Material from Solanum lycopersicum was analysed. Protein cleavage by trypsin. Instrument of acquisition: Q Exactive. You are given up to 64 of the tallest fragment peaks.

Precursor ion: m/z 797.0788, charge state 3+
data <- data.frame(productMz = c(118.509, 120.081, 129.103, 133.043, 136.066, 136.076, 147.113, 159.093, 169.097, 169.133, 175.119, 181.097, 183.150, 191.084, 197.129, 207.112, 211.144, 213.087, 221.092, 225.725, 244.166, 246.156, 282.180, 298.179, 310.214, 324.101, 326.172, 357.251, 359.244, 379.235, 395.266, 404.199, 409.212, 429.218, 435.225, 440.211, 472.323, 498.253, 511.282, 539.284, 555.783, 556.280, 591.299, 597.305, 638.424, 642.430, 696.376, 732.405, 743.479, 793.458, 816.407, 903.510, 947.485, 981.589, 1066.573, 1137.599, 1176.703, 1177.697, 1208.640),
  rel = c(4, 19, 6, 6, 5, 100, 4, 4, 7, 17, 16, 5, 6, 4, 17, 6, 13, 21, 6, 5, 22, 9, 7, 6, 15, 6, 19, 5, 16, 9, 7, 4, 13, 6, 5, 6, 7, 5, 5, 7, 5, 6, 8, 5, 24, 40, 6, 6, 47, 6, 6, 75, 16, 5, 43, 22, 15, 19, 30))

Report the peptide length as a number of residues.
It has 22 residues.

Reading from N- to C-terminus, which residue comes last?
R, that is, arginine.

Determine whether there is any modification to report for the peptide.
Yes (carbamidomethylation on C15).

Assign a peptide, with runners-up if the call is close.
YGLEVGLTNYAAAYC(+57.02)TGLLLAR
Conf.: near certain, 99%

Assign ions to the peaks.
* 175.119 = y1
* 246.156 = y2
* 359.244 = y3
* 472.323 = y4
* 642.430 = y6
* 743.479 = y7
* 903.510 = y8
* 1066.573 = y9
* 1137.599 = y10
* 1208.640 = y11
* 221.092 = b2
* 947.485 = b9
* 324.101 = int. YC(+57.02)
* 133.043 = Imm-C(cam)
* 136.076 = Imm-Y
Probably co-isolated: MSPIVSVPDITAPVENVPAILPK, 3+, precursor 796.45. Ions: y1 147.113, y2 244.166, y3 357.251, b4 429.218, y6 638.424, y11 1176.703